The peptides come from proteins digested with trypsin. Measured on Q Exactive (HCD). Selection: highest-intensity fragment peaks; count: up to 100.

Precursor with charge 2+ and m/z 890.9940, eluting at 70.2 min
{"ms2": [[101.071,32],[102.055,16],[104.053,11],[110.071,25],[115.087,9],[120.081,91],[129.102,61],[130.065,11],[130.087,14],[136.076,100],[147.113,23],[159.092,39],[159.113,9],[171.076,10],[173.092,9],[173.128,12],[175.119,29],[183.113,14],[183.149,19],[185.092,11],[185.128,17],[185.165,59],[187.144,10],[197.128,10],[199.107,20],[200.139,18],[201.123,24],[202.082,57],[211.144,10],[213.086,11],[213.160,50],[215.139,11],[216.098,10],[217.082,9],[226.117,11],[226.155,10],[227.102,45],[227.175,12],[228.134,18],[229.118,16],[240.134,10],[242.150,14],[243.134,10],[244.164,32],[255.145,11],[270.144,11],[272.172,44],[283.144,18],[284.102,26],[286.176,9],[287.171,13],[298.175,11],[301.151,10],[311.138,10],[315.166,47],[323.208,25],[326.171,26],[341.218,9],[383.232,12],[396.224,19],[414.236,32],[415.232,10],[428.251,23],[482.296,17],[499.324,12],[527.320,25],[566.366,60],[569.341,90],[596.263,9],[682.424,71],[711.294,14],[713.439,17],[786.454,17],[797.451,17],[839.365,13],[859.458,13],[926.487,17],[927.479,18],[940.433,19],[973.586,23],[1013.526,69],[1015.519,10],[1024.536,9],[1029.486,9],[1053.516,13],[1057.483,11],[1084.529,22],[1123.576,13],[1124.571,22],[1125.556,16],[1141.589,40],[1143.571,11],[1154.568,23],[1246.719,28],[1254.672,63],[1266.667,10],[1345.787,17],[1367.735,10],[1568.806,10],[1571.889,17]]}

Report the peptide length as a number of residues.
16 residues long.

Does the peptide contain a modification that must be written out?
No modification to report.

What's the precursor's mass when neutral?
Mass (neutral) 1779.973 Da, computed as (m/z − 1.00728) × 2.

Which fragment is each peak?
immonium Q 101.071
immonium E 102.055
y1 175.119
a2 185.165
b2 213.160
y2-NH3 255.145
y2 272.172
LPS internal 298.175
VSN internal 301.151
SNI internal 315.166
DLP internal 326.171
NIL internal 341.218
b4-H2O 396.224
b4 414.236
SNIL internal 428.251
a5 499.324
b5 527.320
y5 569.341
y6 682.424
y7 797.451
y8 926.487
y9 1013.526
y10-H2O 1123.576
y10 1141.589
y11 1254.672

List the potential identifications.
  LVSNILQSEDLPSLPR (99%)

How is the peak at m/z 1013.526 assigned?
What appears at m/z 1013.526 is y9, namely the last 9 residues (SEDLPSLPR), charge 1+.

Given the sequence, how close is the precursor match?
The calculated m/z comes out at 890.9938, for an error of +0.2 ppm.